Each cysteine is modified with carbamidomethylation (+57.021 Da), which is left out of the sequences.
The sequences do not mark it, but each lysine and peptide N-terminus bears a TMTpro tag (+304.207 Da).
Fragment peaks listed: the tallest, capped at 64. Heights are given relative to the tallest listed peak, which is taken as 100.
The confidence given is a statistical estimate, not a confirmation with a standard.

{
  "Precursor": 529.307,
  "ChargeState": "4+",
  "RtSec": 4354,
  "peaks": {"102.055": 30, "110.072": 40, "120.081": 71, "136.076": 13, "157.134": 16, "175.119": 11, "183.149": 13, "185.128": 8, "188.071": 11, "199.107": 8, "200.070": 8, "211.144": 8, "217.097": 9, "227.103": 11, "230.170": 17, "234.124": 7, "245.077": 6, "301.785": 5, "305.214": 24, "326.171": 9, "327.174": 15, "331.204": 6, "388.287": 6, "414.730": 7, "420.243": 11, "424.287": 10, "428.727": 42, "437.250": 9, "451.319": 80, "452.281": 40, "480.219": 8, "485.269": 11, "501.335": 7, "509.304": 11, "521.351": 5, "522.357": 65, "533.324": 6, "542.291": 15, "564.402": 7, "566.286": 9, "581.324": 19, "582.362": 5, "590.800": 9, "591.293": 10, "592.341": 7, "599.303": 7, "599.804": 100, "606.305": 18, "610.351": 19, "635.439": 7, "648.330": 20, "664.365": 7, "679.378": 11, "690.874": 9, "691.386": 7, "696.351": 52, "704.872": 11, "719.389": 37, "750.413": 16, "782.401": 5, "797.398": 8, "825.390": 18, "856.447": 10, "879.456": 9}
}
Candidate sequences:
1. N(deam)GEIHLNDPLAIAK, 0.99
Modifications: deamidation on N1 | Calculated mass: 2113.2028 Da | Bond coverage: 12 of 13 | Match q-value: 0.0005 | Measured neutral mass: 2113.199 Da | Order taken from the database: G2-E3
Ions assigned: 451.319 (y1); 522.357 (y2); 635.439 (y3); 420.243 (b1); 606.305 (b3); 719.389 (b4); 856.447 (b5); 428.727 (b5++); 485.269 (b6++); 542.291 (b7++); 599.804 (b8++); 648.330 (b9++); 704.872 (b10++); 590.800 (b8-H2O++); 591.293 (b8-NH3++); 157.134 (int. LA-CO); 183.149 (int. PL-CO); 185.128 (int. LA); 211.144 (int. PL); 326.171 (int. DPL); 480.219 (int. HLND); 102.055 (E immonium); 110.072 (H immonium); 305.214 (intact tag)

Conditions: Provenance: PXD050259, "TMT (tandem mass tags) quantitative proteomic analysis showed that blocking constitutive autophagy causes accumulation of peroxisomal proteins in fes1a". The sample was prepared from Arabidopsis thaliana. Sample conditions: material: seedlings; medium: MS solid medium. Digest: trypsin. Note that the data were acquired on Q Exactive HF with HCD fragmentation.